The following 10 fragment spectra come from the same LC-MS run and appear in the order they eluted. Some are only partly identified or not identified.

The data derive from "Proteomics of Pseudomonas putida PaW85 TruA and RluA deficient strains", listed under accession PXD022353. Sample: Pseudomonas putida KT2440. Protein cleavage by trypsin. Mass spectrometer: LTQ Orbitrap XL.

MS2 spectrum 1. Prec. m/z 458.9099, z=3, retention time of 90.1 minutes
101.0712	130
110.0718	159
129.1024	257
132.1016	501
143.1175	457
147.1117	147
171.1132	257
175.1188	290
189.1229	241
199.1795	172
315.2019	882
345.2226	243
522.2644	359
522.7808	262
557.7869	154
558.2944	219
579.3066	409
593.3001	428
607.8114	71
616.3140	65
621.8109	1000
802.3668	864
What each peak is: 132.1016 is y1 +L, 189.1229 is y2 +G, 522.2644 is b9++, 557.7869 is b10++ +A, 593.3001 is b11++ +A, 621.8109 is b12++ +G, 171.1132 is y2-H2O, 101.0712 is Q immonium
Likeliest peptide: TDRAQSLRDAAGL with an M+1 precursor
Match probability: 90%
Next best: none

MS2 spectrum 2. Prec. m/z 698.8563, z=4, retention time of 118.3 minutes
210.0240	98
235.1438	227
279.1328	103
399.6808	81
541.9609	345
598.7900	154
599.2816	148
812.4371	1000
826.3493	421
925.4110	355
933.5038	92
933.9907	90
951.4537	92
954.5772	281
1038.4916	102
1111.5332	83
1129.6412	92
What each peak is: 954.5772 is y8, 812.4371 is y14++, 541.9609 is y14+++, 933.5038 is y16++ +LE, 826.3493 is b8, 925.4110 is b9 +V, 1038.4916 is b10 +L
Likeliest peptide: AGSHPDNFVLEPEEADKPIKVDQVR with an M+2 precursor
Match probability: 60%
Next best: none

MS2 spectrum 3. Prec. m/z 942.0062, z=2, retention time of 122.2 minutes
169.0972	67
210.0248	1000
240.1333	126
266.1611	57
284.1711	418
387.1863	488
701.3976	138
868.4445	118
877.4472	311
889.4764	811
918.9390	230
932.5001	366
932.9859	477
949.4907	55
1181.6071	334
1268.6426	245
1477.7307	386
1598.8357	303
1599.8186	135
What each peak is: 284.1711 is y2 +HK, 1181.6071 is y10, 1268.6426 is y11 +S, 877.4472 is y15++, 701.3976 is b6, 1598.8357 is b14, 868.4445 is b15++ +H, 266.1611 is y2-H2O, 932.5001 is precursor-H2O++, 932.9859 is precursor-NH3++
Likeliest peptide: KPQFLSPSQMQNIVHK with an M+1 precursor
Match probability: 90%
Next best: none

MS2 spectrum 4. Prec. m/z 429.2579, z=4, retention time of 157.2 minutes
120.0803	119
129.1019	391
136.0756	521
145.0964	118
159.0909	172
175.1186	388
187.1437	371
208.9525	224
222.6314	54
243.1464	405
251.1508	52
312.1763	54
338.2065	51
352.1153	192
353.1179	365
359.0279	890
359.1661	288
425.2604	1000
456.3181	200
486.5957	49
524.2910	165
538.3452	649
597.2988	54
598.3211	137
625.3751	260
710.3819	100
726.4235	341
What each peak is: 175.1186 is y1 +R, 312.1763 is y2 +H, 425.2604 is y3 +L, 538.3452 is y4 +I, 625.3751 is y5 +S, 726.4235 is y6 +T, 456.3181 is b4, 187.1437 is a2, 251.1508 is int. LH, 136.0756 is Y immonium
Likeliest peptide: TIKLPVTAYTSILHR with an M+1 precursor
Match probability: 99%
Next best: none

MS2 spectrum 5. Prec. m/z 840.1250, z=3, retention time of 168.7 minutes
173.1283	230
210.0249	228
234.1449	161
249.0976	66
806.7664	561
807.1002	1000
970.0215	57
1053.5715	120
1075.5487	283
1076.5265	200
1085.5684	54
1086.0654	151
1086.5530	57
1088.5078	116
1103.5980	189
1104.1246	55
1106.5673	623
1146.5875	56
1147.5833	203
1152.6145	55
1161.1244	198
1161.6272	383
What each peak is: 234.1449 is y2 +SK, 970.0215 is y17++, 1103.5980 is y20++ +GPL, 1161.1244 is y21++ +D, 806.7664 is y22+++ +P, 1086.0654 is b20++, 1152.6145 is y21-NH3++, 807.1002 is y22+++ M+1, 1161.6272 is y21++ M+1
Likeliest peptide: VPDGPLTSQLQHLKEGDEIIISK with an M+1 precursor
Match probability: 60%
Next best: none

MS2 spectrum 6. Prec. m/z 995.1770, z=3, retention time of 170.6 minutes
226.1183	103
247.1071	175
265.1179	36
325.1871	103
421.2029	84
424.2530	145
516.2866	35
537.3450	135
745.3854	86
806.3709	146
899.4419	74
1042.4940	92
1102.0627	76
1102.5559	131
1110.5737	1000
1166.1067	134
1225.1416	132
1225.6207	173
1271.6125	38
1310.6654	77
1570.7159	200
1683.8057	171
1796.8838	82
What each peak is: 806.3709 is y8, 1042.4940 is y10 +HV, 1271.6125 is y13 +GTA, 1570.7159 is y16 +NNA, 1683.8057 is y17 +I, 1796.8838 is y18 +I, 1110.5737 is y22++, 1225.6207 is y24++ +TQ(+0.98), 1310.6654 is y26++ +GL, 265.1179 is b2 +YT, 421.2029 is b4 +VG, 1102.0627 is y22-NH3++, 1166.1067 is y23-H2O++, 247.1071 is b2-H2O, 516.2866 is b5-H2O, 226.1183 is int. PQ, 325.1871 is int. PQV, 424.2530 is int. PQVV, 1102.5559 is y22-NH3++ M+1
Likeliest peptide: YTVGLTQ(+0.98)PQVVIINNAGTAHVGEFGGPDK
Match probability: 45%
Next best: YTVGLTQPQVVIINNAGTAHVGEFGGPDK with an M+1 precursor 40%

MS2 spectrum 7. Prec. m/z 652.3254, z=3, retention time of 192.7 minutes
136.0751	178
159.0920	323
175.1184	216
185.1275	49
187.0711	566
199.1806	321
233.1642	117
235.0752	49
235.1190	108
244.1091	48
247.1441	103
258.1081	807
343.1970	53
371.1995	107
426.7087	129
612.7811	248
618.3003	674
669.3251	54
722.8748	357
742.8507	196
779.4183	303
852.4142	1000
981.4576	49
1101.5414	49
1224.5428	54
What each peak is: 175.1184 is y1 +R, 618.3003 is y5, 852.4142 is y7 +PH, 426.7087 is y7++, 981.4576 is y8 +E, 1224.5428 is y10 +GW, 612.7811 is y10++, 669.3251 is y11++ +L, 742.8507 is y12++ +F, 187.0711 is b2 +GE, 258.1081 is b3 +A, 185.1275 is int. AL, 235.1190 is int. PH, 244.1091 is int. GW, 247.1441 is int. VF, 159.0920 is W immonium
Likeliest peptide: GEALVFLGWEPHPMNTR with an M+1 precursor
Match probability: 70%
Next best: GEAIVFLGWEPHPMNTR with an M+1 precursor 30%

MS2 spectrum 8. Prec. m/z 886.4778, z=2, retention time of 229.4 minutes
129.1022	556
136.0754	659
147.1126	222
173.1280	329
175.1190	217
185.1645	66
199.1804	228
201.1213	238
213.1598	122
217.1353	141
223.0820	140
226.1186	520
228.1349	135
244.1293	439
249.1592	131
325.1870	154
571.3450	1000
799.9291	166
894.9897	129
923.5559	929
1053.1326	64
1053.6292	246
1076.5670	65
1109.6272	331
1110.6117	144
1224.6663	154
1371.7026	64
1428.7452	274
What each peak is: 147.1126 is y1 +K, 571.3450 is y5, 923.5559 is y9, 1109.6272 is y10 +W, 1224.6663 is y11 +D, 1428.7452 is y13 +GF, 244.1293 is b3 +AAT, 129.1022 is y1-H2O, 226.1186 is b3-H2O, 325.1870 is b4-H2O, 173.1280 is int. TV-CO, 185.1645 is int. VL-CO, 201.1213 is int. TV, 213.1598 is int. VL
Likeliest peptide: AATVGFDWPAALPVLDK with an M+1 precursor
Match probability: 90%
Next best: none

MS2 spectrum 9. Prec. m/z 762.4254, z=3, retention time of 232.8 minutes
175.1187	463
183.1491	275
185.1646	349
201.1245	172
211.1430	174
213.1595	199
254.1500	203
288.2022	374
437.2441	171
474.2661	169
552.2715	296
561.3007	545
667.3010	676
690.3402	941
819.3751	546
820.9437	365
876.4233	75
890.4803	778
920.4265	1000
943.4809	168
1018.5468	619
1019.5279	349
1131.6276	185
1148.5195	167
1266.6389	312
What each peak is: 175.1187 is y1 +R, 288.2022 is y2 +L, 890.4803 is y8, 1018.5468 is y9 +Q, 1131.6276 is y10 +I
Likeliest peptide: TTLTDIAGGLPIIQGQNFGVLR with an M+1 precursor
Match probability: 60%
Next best: none

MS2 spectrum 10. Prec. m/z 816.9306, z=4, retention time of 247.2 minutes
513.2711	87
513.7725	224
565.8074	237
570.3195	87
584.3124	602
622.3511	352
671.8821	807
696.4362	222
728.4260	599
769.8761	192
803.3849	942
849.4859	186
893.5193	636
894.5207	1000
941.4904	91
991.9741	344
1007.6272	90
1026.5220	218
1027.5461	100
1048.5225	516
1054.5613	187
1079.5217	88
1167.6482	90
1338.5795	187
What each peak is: 803.3849 is y7, 1079.5217 is y9 +YL, 565.8074 is b10++, 622.3511 is b11++ +L, 671.8821 is b12++ +V, 728.4260 is b13++ +L, 849.4859 is b15++ +IE
Likeliest peptide: HRLQNPGVIDLVLIEVQSGDYLGEDDIVR with an M+2 precursor
Match probability: 80%
Next best: HRLQNPGVIDLVLIEVQ(+0.98)SGDYLGEDDIVR with an M+1 precursor 10%